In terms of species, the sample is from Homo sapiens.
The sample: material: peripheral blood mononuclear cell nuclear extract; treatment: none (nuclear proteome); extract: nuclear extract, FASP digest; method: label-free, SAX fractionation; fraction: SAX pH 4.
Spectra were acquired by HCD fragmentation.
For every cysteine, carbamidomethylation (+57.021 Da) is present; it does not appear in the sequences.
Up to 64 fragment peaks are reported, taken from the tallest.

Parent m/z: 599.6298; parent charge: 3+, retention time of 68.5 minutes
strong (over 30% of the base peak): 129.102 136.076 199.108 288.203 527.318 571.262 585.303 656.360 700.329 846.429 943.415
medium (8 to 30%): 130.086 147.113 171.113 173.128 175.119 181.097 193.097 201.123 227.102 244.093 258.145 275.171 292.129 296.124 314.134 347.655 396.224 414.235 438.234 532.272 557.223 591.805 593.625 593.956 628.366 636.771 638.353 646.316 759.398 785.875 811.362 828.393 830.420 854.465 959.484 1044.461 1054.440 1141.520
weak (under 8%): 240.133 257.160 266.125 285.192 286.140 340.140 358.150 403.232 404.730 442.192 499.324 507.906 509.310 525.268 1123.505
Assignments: 656.360 -> b6; 527.318 -> b5; 136.076 -> imm(Y); 700.329 -> y5; 571.262 -> y9(2+); 129.102 -> y1-18; 943.415 -> y7; 199.108 -> b4-17(2+); 585.303 -> y4; 811.362 -> y6-17; 147.113 -> y1; 438.234 -> y3; 638.353 -> b6-18; 414.235 -> b4; 258.145 -> y2-17; 828.393 -> y6; 296.124 -> internal PTD-18; 396.224 -> b4-18; 275.171 -> y2; 593.956 -> p-17(3+); 314.134 -> internal PTD; 292.129 -> internal YQ; 244.093 -> internal DQ; 1141.520 -> y9; 130.086 -> y1-17; 1044.461 -> y8; 227.102 -> internal EP; 854.465 -> b8; 593.625 -> p-18(3+); 557.223 -> internal PTDQD; 628.366 -> a6; 442.192 -> internal PTDQ; 1123.505 -> y9-18; 285.192 -> b3; 257.160 -> y2-18; 286.140 -> internal GVE; 499.324 -> a5; 509.310 -> b5-18
Peptide call: KGVELEPTDQDFYQK (99%)
PTMs: none
Molecular formula: C80H121N19O28
Explained intensity: 68%
Backbone bonds with an ion: 12 of 14
Protein match: G protein-coupled receptor kinase 6 (GRK6, P43250)
Precursor neutral mass: 1795.868 Da